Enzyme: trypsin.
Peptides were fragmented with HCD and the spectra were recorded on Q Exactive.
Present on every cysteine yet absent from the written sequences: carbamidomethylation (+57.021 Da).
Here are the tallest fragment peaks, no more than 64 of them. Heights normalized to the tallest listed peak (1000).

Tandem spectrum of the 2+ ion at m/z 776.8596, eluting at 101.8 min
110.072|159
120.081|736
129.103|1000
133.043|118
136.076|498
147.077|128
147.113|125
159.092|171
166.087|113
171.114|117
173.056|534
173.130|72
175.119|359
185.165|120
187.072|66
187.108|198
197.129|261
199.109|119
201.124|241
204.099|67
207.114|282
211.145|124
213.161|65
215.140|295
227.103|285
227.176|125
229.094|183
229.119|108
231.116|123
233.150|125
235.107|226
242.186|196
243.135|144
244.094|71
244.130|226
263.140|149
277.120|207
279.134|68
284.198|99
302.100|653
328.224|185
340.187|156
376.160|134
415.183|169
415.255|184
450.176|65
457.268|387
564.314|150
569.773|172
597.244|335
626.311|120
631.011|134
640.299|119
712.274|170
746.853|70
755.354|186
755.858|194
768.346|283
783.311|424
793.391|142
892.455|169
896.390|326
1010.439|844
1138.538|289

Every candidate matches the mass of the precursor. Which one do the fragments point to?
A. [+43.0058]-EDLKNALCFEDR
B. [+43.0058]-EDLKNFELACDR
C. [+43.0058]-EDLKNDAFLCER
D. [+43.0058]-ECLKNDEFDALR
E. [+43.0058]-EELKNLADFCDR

E, sequence [+43.0058]-EELKNLADFCDR. Totals of matched b and y ions: 2 for A, 3 for B, 3 for C, 2 for D and 13 for E.

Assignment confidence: probable
Matched peaks:
175.12 y1
450.18 y3
597.24 y4
712.27 y5
783.31 y6
896.39 y7
1010.44 y8
1138.54 y9
569.77 y9(2+)
626.31 y10(2+)
173.06 b1
302.10 b2
415.18 b3
640.30 b5-17
768.35 precursor-17(2+)
120.08 imm F
133.04 imm C(cam)